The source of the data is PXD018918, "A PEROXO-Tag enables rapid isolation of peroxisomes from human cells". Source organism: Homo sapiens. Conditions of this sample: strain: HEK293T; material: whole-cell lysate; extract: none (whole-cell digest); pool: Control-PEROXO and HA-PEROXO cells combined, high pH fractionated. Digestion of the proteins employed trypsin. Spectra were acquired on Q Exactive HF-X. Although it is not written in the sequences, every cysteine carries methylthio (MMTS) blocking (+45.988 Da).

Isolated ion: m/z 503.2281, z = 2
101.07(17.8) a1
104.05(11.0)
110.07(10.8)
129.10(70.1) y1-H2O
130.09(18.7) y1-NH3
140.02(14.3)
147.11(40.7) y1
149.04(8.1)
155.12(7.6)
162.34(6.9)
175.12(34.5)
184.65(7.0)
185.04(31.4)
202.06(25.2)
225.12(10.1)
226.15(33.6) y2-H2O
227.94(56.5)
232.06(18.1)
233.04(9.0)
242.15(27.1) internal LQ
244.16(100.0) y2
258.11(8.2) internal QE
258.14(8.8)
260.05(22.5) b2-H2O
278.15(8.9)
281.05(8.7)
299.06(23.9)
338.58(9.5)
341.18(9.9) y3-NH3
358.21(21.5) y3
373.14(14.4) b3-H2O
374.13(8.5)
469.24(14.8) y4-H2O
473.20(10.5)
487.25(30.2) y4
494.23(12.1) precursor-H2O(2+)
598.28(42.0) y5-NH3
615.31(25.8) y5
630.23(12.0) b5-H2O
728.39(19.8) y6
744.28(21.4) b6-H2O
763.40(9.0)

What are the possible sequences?
QCLQENPK (confidence 0.99)

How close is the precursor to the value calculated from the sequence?
With a calculated m/z of 503.2282, the error comes to -0.3 ppm.

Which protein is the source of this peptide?
Presequence protease, mitochondrial (PITRM1, Q5JRX3), residues 476 to 483.

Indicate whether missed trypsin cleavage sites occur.
None.

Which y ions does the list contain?
y1, y2, y3, y4, y5 and y6.